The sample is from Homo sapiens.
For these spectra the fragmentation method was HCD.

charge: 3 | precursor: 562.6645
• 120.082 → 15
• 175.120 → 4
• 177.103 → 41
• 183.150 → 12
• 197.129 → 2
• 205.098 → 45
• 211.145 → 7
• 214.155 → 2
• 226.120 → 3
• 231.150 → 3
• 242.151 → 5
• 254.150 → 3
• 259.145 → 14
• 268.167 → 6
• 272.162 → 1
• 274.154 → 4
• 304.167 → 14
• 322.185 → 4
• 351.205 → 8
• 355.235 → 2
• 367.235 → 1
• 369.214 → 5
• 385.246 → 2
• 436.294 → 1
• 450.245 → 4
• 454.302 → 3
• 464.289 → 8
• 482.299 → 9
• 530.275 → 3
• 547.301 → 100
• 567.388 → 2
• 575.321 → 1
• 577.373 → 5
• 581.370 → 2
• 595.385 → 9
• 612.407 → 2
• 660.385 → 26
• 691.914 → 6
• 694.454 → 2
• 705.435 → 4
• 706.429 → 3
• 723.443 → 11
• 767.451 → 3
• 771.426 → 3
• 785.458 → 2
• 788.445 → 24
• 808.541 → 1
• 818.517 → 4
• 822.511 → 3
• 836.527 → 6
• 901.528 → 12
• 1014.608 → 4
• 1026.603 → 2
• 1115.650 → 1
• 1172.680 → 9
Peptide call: GFVPLGTLLQLPQFR (high)
Modified residues: none; Chemical formula: C81H128N20O19; Explained intensity: 82%; Cleavages seen: 11 of 14; From protein: tRNA 2'-phosphotransferase 1 (TRPT1, Q86TN4); Position in protein: 54-68; Taxon: Homo sapiens; Measured neutral mass: 1684.972 Da; Residues the ladder does not order: G1-F2, P4-L5, G6-T7
Marked peaks: 547.301 y(4) | 205.098 b(2) | 177.103 a(2) | 660.385 y(5) | 788.445 y(6) | 120.082 Imm-F | 304.167 b(3) | 901.528 y(7) | 183.150 int PL-CO | 1172.680 y(10) | 595.385 int PLGTLL | 482.299 int PLGTL | 211.145 int PL | 691.914 y(12)²⁺ | 268.167 int PLG | 369.214 int PLGT | 242.151 int LQ | 175.120 y(1) | 322.185 y(2) | 1014.608 y(8) | 450.245 y(3) | 274.154 y(4)²⁺ | 530.275 y(4)-NH3 | 254.150 int LGT-H2O | 226.120 int PQ | 767.451 b(8)-H2O | 785.458 b(8) | 385.246 int LGTL | 1026.603 b(10) | 355.235 int LLQ | 214.155 int LQ-CO | 197.129 int VP | 367.235 int VPLG | 272.162 int LGT